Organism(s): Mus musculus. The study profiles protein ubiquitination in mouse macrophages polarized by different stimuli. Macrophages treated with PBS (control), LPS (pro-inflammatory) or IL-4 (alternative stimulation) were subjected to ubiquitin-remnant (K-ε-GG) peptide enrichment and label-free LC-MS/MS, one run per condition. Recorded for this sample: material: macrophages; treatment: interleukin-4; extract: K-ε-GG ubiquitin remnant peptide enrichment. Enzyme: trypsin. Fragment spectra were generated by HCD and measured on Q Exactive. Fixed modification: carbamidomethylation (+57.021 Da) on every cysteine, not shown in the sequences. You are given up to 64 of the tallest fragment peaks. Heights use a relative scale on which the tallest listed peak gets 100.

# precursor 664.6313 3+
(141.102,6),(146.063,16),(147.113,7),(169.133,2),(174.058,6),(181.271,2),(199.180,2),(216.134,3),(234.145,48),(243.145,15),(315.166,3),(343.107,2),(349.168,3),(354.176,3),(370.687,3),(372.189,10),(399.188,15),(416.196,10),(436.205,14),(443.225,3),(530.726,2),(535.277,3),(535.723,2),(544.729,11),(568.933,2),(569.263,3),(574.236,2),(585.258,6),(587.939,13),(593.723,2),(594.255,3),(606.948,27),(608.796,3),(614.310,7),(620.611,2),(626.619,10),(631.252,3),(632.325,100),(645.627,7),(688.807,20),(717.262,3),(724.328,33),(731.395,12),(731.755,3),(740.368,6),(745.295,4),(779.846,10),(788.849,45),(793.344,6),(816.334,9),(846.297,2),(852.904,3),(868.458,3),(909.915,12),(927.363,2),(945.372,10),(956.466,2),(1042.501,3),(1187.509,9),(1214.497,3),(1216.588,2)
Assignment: [Acetyl]-MK[GG]EACSSSSHVPVSDSK, 0.99
Modified residues: acetylation on the N-terminus and a diglycine remnant of ubiquitin on K2; Elemental formula: C79H130N24O32S2; Precursor mass error: -0.2 ppm; Explained intensity: 72%; Backbone bonds with an ion: 14 of 16; Source protein: Ras association domain-containing protein 4 (Rassf4, Q8CB96); Precursor neutral mass: 1990.872 Da
Marked peaks: 632.325: y6, 234.145: y2, 788.849: y15++, 724.328: y14++, 606.948: y16+++, 688.807: y13++, 146.063: a1, 399.188: PVSD internal, 436.205: y4, 731.395: y7, 909.915: y16++, 416.196: b2, 372.189: K[GG]E internal, 779.846: y15-H2O++, 147.113: y1, 614.310: y6-H2O, 174.058: b1, 608.796: y12++, 631.252: b10++, 443.225: K[GG]EA internal, 1042.501: y10, 354.176: K[GG]E-H2O internal, 868.458: y8, 349.168: y3, 216.134: y2-H2O, 535.277: y5, 1216.588: y12